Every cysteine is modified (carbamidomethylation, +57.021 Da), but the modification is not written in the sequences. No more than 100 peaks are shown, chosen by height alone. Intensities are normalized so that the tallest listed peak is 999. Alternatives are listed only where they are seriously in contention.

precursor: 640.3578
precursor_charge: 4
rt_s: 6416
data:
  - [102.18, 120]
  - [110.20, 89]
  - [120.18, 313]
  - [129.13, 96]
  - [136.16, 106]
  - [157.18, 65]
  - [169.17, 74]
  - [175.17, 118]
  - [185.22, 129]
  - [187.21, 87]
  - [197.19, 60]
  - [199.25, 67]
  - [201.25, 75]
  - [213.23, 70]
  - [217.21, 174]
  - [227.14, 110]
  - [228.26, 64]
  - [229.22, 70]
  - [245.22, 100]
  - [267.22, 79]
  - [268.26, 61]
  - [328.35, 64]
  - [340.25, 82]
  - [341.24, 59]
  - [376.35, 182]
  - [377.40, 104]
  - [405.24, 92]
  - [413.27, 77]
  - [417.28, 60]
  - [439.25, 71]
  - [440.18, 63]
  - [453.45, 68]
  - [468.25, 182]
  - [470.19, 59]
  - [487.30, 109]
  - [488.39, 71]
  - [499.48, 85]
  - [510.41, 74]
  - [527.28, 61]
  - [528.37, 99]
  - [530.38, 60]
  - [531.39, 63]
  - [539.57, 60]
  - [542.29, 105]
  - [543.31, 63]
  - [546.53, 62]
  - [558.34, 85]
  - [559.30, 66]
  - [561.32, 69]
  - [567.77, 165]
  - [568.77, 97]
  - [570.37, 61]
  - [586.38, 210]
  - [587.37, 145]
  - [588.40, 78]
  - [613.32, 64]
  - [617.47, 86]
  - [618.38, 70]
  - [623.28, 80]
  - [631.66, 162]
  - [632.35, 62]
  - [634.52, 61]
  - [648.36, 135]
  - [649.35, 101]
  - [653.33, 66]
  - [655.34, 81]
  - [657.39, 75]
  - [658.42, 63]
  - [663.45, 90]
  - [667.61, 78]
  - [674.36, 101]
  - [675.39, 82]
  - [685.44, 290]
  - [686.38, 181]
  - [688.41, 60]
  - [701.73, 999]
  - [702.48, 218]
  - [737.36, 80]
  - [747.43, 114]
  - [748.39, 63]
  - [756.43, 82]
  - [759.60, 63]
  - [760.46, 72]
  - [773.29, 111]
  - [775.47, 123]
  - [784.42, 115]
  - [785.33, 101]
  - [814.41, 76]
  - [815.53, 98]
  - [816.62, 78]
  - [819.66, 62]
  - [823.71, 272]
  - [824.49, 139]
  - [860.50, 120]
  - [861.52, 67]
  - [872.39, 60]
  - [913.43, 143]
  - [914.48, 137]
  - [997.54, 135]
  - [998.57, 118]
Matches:
1) VPELFVVEPFPAVHHLVSTITAR (prob. 99%)
Mods: none | Chemical formula: C121H188N30O31 | Mass error: -1.4 ppm | Explained intensity: 39% | Bond coverage: 15 of 22 | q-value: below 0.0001 | Measured neutral mass: 2557.402 Da
Assigned peaks: imm. H at 110.20, imm. F at 120.18, a2 at 169.17, y1 at 175.17, b2 at 197.19, b4 at 439.25, y13^3 at 468.25, y9^2 at 499.48, a5 at 558.34, y5 at 561.32, y10^2 at 567.77, b5 at 586.38, y11^2 at 617.47, y6 at 648.36, b12^2 at 663.45, b6 at 685.44, y13^2 at 701.73, y7 at 747.43, y7+i at 748.39, a7 at 756.43, b7 at 784.42, y15^2 at 823.71, y8 at 860.50, y8+i at 861.52, b8 at 913.43, y9 at 997.54

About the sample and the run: Recorded for this sample: organism: Salmonella enterica serovar Typhimurium; material: cells; medium: M9CA medium with glucose. Digestion was done with trypsin. MS used: Orbitrap Fusion Lumos. Fragments were measured at unit resolution, so match them within 0.5 m/z.